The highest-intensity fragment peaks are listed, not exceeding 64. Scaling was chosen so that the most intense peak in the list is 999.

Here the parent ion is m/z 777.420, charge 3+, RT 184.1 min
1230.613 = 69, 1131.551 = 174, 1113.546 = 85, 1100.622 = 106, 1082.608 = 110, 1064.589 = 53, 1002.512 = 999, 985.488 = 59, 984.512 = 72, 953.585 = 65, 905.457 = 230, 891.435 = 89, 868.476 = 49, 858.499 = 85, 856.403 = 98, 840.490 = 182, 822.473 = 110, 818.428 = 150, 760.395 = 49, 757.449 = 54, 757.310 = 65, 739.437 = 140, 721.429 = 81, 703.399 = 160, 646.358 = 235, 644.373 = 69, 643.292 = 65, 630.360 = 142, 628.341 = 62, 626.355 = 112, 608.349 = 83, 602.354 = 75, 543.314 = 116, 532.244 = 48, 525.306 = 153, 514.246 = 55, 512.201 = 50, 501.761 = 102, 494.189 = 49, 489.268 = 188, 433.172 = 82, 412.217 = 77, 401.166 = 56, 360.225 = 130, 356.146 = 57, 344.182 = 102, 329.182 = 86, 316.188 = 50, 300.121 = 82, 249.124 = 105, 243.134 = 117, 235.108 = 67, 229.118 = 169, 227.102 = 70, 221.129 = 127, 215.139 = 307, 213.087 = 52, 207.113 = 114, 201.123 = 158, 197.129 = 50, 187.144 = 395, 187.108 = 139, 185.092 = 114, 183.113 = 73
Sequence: TLTGK[+42.0106]TITLEVEPSDTIENVK
Certainty: 0.55
Could also be: [+42.0106]-TLTGKTITLEVEPSDTIENVK (0.45)
The site of the modification is ambiguous.
Fragment annotation for the first candidate: 1002.512 y9, 187.144 a2, 215.139 b2, 905.457 y8, 489.268 y4, 840.490 b8-18, 1131.551 y10, 229.118 EV internal, 703.399 y6, 201.123 EV-28 internal, 525.306 b5-18, 818.428 y7, 739.437 b7-18, 360.225 y3, 243.134 LE internal, 543.314 b5, 185.092 PS internal, 626.355 b6-18, 1082.608 b10-18, 1100.622 b10, 501.761 y9^2, 344.182 TLE internal, 329.182 TGK[+42.0106] internal, 1113.546 y10-18, 858.499 b8, 300.121 PSD internal, 602.354 y5, 984.512 y9-18, 227.102 EP internal, 1230.613 y11, 643.292 PSDTIE internal, 985.488 y9-17, 401.166 PSDT internal, 757.449 b7, 316.188 b3, 197.129 b2-18

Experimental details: This one is from Homo sapiens. The sample: material: cell line; strain: CAOV3. Digestion of the proteins employed trypsin. How were the ions fragmented? By HCD.